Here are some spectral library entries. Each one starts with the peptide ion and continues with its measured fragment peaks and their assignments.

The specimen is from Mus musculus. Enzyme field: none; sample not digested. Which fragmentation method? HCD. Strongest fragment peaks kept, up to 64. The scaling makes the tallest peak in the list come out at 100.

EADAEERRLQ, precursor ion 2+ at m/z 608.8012
101.071 3 imm. Q
102.055 10 a(1)
110.072 7
116.071 3
129.102 11
130.050 6 y(1)-NH3
136.076 6
145.061 4
147.076 14 y(1)
155.082 8
159.076 3 internal AD-CO
166.053 4
173.092 16 a(2)
177.033 3
183.076 9 b(2)-H2O
187.071 4 internal AD
199.096 3
201.087 10 b(2)
260.161 4 y(2)
278.172 3
286.685 24
298.103 12 b(3)-H2O
308.091 3
308.510 10
308.845 5
316.114 6 b(3)
341.146 4
351.206 24 y(5)++
362.865 100
363.199 66
363.533 18
368.195 3
369.140 7 b(4)-H2O
387.217 5
416.261 6 y(3)
438.236 4
442.732 6 y(7)-NH3++
451.246 99 y(7)++
465.226 3
470.218 4 b(8)-H2O++
479.223 17 b(8)++
488.227 3
498.183 3 b(5)-H2O
500.246 3 y(8)-NH3++
508.760 11 y(8)++
521.768 8
535.765 15 b(9)++
543.793 3
544.278 22 y(9)++
544.769 33
555.335 6 y(4)-NH3
564.278 5
572.363 8 y(4)
576.771 3
586.289 13
591.281 8
599.794 80 precursor-H2O++
600.287 49 precursor-NH3++
645.238 3 b(6)
684.379 12 y(5)-NH3
813.422 9 y(6)-NH3
884.457 6 y(7)-NH3
999.486 9 y(8)-NH3
1053.495 3 b(9)-NH3
Confidence: 99%

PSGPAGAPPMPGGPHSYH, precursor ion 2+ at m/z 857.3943
110.072 6 imm. H
129.103 4
130.724 4
145.061 5 internal SG
155.082 4 internal GP
156.077 17 y(1)
169.098 4 internal PA
177.033 3
179.049 8
184.074 3
185.092 4 b(2)
224.103 7 b(3)-H2O
226.119 11 internal GPA
242.114 10 b(3)
255.146 3
269.161 4
283.141 3 internal GPAG
295.141 6
297.156 13 internal PAGA
308.091 12
313.151 4 internal SGPA
319.140 5 y(2)
326.183 7
336.167 3
339.167 5 b(4)
352.162 13
354.178 16
370.173 3
380.157 3
382.209 6 a(5)
392.193 6 b(5)-H2O
396.189 3
406.173 5 y(3)
410.204 10 b(5)
423.199 16
428.215 6
441.210 7
449.215 11 b(6)-H2O
467.226 8 b(6)
492.258 3
510.268 27 a(7)
520.253 25 b(7)-H2O
538.263 58 b(7)
588.767 26 y(11)++
607.321 4 a(8)
635.316 5 b(8)
640.285 4 y(5)
696.311 4
712.335 5
736.842 3 y(15)++
765.352 4 y(16)++
771.360 4
775.447 5
842.474 5
851.381 35 y(8)
863.409 9 b(10)
982.422 6 y(9)
1021.458 9
1039.469 6
1079.474 11 y(10)
1158.517 6 y(11)-H2O
1176.528 100 y(11)
1247.565 5 y(12)
1304.587 7 y(13)
Confidence: 99%

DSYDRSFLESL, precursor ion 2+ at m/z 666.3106
102.056 9 imm. E
120.081 14 imm. F
129.103 4
130.050 4
132.102 59 y(1)
136.076 23 imm. Y
142.159 10
162.022 2
171.077 4
173.129 26
175.072 13 a(2)
179.049 3
184.074 15
184.170 4
186.088 3
189.087 3 internal ES-CO
199.072 9 internal ES-H2O
201.124 15 y(2)-H2O
203.066 9 b(2)
207.113 4 internal SF-CO
215.139 4 internal LE-CO
217.082 6 internal ES
219.134 100 y(2)
223.108 3
227.187 35
233.165 3
234.178 3
235.108 3 internal SF
243.134 11 internal LE
266.150 6
294.145 2
294.182 6
308.091 2
312.156 11
330.166 12 y(3)-H2O
348.119 3 b(3)-H2O
348.177 4 y(3)
413.180 3
422.186 6
474.757 3
478.728 4
483.780 3
492.725 2 b(8)++
540.304 16
633.336 3
637.258 6 b(5)
724.290 5 b(6)
748.363 3
756.332 2
781.473 2
843.364 8 a(7)
853.349 3 b(7)-H2O
869.416 3
871.359 26 b(7)
911.426 4
956.448 14 a(8)
966.491 4 y(8)
984.443 32 b(8)
998.459 6
1085.491 10 a(9)
1113.486 41 b(9)
1129.554 3 y(9)
1182.508 5 b(10)-H2O
1200.518 6 b(10)
Confidence: 99%